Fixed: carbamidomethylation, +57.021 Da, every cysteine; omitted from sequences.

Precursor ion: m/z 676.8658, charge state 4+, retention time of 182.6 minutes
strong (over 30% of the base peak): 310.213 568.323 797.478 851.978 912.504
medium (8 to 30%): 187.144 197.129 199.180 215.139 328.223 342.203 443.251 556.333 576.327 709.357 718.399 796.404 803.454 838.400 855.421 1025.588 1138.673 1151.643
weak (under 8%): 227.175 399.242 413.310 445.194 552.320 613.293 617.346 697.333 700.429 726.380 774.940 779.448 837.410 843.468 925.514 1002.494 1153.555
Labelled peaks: 568.323 y_16+++, 576.327 y_10++, 613.293 b_6, 617.346 y_17+++, 709.357 b_7-NH3, 718.399 y_13++, 726.380 b_7, 774.940 y_14++, 803.454 y_15++, 837.410 b_8-H2O, 838.400 b_8-NH3, 843.468 y_16-NH3++, 851.978 y_16++, 855.421 b_8, 925.514 y_17++, 1002.494 b_9, 1151.643 y_10
Top candidate: QLAEGNLEFPGLANVPTHLELDKAK (confidence 90%)
Mods: none
Molecular formula: C121H194N32O38
Calculated monoisotopic mass: 2703.4232 Da
Precursor error: +4.0 ppm
Intensity explained: 35%
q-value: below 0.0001
Precursor neutral mass: 2703.434 Da
Likely interfering peptide: ITLLDPPELITK (2+), giving 215.139 b_2, 328.223 b_3, 556.333 b_5, 700.429 y_6, 797.478 y_7, 912.504 y_8, 1025.588 y_9, 1138.673 y_10

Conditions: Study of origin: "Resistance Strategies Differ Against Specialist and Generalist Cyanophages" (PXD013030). Protease used: trypsin. Instrument: Q Exactive; fragmentation: HCD.